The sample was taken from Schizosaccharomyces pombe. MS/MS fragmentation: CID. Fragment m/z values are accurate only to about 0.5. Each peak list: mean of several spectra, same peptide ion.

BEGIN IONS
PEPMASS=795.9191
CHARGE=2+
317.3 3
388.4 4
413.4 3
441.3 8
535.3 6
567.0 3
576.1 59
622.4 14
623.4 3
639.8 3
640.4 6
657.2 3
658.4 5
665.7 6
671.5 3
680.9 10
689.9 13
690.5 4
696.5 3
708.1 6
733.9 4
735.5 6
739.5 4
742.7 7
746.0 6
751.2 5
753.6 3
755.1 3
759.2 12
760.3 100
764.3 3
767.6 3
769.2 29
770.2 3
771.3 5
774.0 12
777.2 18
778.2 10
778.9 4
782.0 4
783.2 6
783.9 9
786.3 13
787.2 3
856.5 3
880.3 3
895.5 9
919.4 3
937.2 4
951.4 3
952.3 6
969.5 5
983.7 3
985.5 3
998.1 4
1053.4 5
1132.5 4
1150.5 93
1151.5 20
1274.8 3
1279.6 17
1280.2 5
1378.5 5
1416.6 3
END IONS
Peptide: IVVEPTGC(+57.02)LSFAAAR - firm, 99%
Modifications: carbamidomethylation on C8
Cleavages seen: 10 of 14
Protein match: Serine racemase (sry1, O59791)
Order not shown by the fragments: P5-G7, F11-A12
Peak annotations:
317.3  y3
441.3  b4
535.3  y5
576.1  y11++
622.4  y6
623.4  y6 isotope
640.4  y12++
680.9  y13-H2O++
689.9  y13++
696.5  b7
735.5  y7
739.5  y14++
856.5  b8
895.5  y8
969.5  b9
1132.5  y11-H2O
1150.5  y11
1151.5  y11 isotope
1274.8  b12
1279.6  y12
1416.6  b14